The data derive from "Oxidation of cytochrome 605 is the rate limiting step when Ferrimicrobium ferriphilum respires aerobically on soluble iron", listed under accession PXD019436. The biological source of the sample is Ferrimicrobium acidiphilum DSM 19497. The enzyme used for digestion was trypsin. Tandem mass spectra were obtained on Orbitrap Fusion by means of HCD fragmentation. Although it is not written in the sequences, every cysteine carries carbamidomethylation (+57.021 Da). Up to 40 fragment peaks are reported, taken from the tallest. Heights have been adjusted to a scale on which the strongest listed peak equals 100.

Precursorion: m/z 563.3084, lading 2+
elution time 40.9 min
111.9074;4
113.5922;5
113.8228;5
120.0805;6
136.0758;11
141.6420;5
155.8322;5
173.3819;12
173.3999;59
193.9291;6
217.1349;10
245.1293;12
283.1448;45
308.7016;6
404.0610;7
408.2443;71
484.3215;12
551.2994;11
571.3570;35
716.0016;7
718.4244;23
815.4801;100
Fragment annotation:
484.3215 y4
571.3570 y5 +S
718.4244 y6 +F
815.4801 y7 +P
408.2443 y7^2
283.1448 a2
217.1349 FP-CO internal
245.1293 FP internal
120.0805 imm. F
136.0758 imm. Y
Likeliest peptide: YFPFSPVLR
Estimated confidence: 99%
Lower-ranked matches: n/a
Mass error: +0.3 ppm; Matched intensity: 71%; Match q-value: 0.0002; Protein: Nicotinate phosphoribosyltransferase (pncB1, A0A0D8FYM0); Position in protein: 118-126; Protein's organism: Ferrimicrobium acidiphilum; Measured neutral mass: 1124.602 Da; Specificity: one end was not made by the enzyme; Order not shown by the fragments: Y1-F2, P6-R9